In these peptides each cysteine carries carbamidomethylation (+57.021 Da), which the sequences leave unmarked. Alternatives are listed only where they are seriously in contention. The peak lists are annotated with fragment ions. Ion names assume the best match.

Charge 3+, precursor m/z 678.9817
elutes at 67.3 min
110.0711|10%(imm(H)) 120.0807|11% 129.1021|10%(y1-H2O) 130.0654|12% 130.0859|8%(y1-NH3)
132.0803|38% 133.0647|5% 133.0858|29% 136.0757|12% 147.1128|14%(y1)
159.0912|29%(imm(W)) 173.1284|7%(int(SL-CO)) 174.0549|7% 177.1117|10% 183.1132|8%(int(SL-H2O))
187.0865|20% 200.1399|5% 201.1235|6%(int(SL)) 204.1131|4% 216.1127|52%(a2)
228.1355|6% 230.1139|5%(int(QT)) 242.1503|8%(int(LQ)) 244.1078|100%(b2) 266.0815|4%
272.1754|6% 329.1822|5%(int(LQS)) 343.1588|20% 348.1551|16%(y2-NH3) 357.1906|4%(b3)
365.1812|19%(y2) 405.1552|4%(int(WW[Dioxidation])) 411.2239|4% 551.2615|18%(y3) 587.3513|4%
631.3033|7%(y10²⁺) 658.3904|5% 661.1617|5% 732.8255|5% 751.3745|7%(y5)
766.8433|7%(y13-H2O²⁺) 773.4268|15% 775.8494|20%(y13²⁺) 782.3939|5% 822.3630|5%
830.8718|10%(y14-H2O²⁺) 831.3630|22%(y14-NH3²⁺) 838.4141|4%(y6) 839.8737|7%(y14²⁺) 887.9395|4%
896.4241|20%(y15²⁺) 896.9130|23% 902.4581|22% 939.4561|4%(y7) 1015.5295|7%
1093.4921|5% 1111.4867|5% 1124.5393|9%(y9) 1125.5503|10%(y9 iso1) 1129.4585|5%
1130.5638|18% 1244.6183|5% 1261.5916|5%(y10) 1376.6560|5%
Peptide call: GWLQSSDHGQTSSLWW[Dioxidation]K
Reliability: fairly high, 90%
PTMs: dioxidation on W16
Theoretical neutral mass: 2033.9232 Da
Precursor error: +0.1 ppm
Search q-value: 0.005
Precursor neutral mass: 2033.923 Da

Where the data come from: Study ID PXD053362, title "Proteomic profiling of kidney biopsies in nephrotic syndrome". Sample origin: Homo sapiens. Conditions of this sample: material: laser-microdissected kidney biopsy tissue (FFPE); clinical group: idiopathic nephrotic syndrome. Digestion was done with trypsin. For these measurements the instrument was Orbitrap Exploris 480 and fragmentation was done by HCD.